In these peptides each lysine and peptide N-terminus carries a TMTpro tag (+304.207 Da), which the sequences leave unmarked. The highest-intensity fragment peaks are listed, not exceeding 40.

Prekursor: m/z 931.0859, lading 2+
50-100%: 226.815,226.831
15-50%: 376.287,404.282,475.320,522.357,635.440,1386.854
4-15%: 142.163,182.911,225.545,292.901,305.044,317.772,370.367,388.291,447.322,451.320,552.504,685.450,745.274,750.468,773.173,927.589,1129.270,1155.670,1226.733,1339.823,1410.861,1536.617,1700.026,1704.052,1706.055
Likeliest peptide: VAPLLEALDIAK, probability 99%
Elemental formula: C74[13C]14H151N15[15N]4O23
Bonds covered: 8 of 11
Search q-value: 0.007
Precursor neutral mass: 1860.157 Da
Peak labels:
b2: 475.320
b1: 404.282
y10: 1386.854
y2: 522.357
y3: 635.440
a1: 376.287
b9: 1226.733
y1: 451.320
b10: 1339.823
y4: 750.468
b11: 1410.861
a2: 447.322
b4: 685.450
b6: 927.589

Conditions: Proteins were digested with trypsin. Recorded on Orbitrap Fusion Lumos.